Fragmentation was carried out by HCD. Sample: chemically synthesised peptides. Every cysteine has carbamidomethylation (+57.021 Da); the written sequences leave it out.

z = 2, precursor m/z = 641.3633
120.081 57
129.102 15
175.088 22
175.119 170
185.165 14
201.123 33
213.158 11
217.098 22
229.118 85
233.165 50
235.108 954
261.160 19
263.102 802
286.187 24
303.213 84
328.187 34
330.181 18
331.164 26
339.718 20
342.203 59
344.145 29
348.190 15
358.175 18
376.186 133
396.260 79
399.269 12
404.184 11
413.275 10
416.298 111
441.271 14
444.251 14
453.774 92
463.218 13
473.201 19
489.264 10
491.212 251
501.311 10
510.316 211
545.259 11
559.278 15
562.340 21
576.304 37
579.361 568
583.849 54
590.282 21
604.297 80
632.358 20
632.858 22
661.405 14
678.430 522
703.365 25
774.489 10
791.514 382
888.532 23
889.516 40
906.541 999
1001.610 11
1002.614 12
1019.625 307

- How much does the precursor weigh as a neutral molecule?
  The expression (m/z − 1.00728) × 2 evaluates to 1280.712 Da.

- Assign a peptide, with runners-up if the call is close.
  DFIDLVYIKR
Match probability: 0.99
Next best: none close

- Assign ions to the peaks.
  m/z 120.081: imm. F
m/z 175.119: y1
m/z 185.165: int(LV-CO)
m/z 201.123: int(ID-CO)
m/z 213.158: int(LV)
m/z 229.118: int(ID)
m/z 233.165: int(FI-CO)
m/z 235.108: a2
m/z 261.160: int(FI)
m/z 263.102: b2
m/z 286.187: y2-NH3
m/z 303.213: y2
m/z 328.187: int(DLV)
m/z 339.718: y5²⁺
m/z 342.203: int(IDL)
m/z 348.190: a3
m/z 358.175: b3-H2O
m/z 376.186: b3
m/z 396.260: y6²⁺
m/z 399.269: y3-NH3
m/z 416.298: y3
m/z 441.271: int(IDLV)
m/z 453.774: y7²⁺
m/z 463.218: a4
m/z 473.201: b4-H2O
m/z 491.212: b4
m/z 501.311: y8-H2O²⁺
m/z 510.316: y8²⁺
m/z 562.340: y4-NH3
m/z 576.304: a5
m/z 579.361: y4
m/z 583.849: y9²⁺
m/z 604.297: b5
m/z 632.358: prec-H2O²⁺
m/z 632.858: prec-H2O²⁺+i
m/z 661.405: y5-NH3
m/z 678.430: y5
m/z 703.365: b6
m/z 774.489: y6-NH3
m/z 791.514: y6
m/z 888.532: y7-H2O
m/z 889.516: y7-NH3
m/z 906.541: y7
m/z 1001.610: y8-H2O
m/z 1002.614: y8-H2O+i
m/z 1019.625: y8

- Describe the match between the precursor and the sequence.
  Calc. m/z 641.3637, error -0.6 ppm.

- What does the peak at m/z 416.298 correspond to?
  m/z 416.298 is identified as y3, representing the last 3 residues (IKR), charge 1+.

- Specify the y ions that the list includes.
  y1, y2, y3, y4, y5, y6, y7, y8 and y9.